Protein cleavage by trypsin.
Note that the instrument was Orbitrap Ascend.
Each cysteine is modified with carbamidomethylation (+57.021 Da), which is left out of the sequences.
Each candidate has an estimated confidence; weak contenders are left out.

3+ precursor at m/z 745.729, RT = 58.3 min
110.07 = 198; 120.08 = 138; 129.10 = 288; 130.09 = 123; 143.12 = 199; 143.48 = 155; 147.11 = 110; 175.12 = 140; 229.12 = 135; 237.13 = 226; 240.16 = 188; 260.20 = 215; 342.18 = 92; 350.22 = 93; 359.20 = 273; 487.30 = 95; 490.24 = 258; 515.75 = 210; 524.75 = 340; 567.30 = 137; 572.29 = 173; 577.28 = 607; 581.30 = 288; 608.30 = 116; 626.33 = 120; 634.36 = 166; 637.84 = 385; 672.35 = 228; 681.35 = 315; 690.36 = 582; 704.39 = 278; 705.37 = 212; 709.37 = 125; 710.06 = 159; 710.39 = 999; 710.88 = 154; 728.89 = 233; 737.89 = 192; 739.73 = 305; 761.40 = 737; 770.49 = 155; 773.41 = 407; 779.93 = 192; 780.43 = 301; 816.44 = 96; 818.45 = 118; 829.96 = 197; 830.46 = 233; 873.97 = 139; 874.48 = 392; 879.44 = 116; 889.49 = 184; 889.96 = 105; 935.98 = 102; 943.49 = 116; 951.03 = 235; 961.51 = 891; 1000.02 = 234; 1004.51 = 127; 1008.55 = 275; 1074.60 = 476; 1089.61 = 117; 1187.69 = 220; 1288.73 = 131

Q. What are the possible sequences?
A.
* KVHIN[Deamidated]GCHTLLSLALSMPSR (confidence 95%)

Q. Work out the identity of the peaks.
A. imm. H = 110.07; y1 = 175.12; IN[Deamidated] internal = 229.12; VH internal = 237.13; y3-NH3 = 342.18; VHI internal = 350.22; y3 = 359.20; y4 = 490.24; b9-H2O^2 = 515.75; b9^2 = 524.75; b10-H2O^2 = 572.29; y5 = 577.28; b10^2 = 581.30; b11^2 = 637.84; y6-H2O = 672.35; b12^2 = 681.35; y6 = 690.36; y13-H2O^2 = 704.39; b13-H2O^2 = 728.89; b13^2 = 737.89; p-H2O^3 = 739.73; y7 = 761.40; b14^2 = 773.41; b15^2 = 829.96; b15^2 M+1 = 830.46; y8 = 874.48; y16^2 = 879.44; y17^2 = 935.98; y9 = 961.51; y18^2 = 1004.51; y10 = 1074.60; y11 = 1187.69; y12 = 1288.73

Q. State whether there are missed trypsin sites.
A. 1, namely after K1.

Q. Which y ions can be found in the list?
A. y1, y3, y4, y5, y6, y7, y8, y9, y10, y11, y12, y16, y17 and y18.

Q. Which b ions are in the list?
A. b9, b10, b11, b12, b13, b14 and b15.

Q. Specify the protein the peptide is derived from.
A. Condensin complex subunit dpy-26 (dpy-26, G5EGE9), residues 1123 to 1142.